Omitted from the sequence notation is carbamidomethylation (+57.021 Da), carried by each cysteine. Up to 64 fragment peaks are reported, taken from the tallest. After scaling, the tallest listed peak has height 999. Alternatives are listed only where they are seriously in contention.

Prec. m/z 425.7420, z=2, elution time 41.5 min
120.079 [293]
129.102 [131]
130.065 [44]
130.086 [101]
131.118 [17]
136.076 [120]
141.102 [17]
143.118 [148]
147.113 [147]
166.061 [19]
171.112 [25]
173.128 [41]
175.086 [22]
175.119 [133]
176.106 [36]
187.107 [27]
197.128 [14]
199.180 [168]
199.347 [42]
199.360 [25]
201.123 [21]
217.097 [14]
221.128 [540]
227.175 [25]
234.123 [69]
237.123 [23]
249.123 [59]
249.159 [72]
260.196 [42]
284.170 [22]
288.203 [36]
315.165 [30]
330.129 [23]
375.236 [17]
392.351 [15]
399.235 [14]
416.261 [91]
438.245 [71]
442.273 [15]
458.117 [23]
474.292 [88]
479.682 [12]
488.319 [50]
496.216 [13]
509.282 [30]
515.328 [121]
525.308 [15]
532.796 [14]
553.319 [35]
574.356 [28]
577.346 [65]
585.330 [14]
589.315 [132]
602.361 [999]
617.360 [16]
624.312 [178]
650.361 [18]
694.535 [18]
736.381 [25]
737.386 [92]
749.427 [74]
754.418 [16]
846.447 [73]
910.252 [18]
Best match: TFSVQLR
Match confidence: very strong, 99%
Close rivals: none
Mass error: -1.6 ppm
Explained intensity: 49%
Bonds covered: 6 of 6
Residues whose order the peaks leave open: none
Explained peaks: imm. F 120.079, y1 175.119, internal SV 187.107, a2 221.128, b2 249.123, y2 288.203, internal SVQ 315.165, y3-NH3 399.235, y3 416.261, y4 515.328, y5-NH3 585.330, y5 602.361, y6 749.427
Probable second peptide in the scan: VGLQVHPVDHELVTR (4+), giving y3 375.236, y4 488.319, y5 617.360, y6 754.418

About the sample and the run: Sample species: Schistosoma mansoni. Sample conditions: material: esophageal fragment of adult worm; time: adult, 45 days after mouse infection. enzyme=trypsin. Instrument | Q Exactive HF.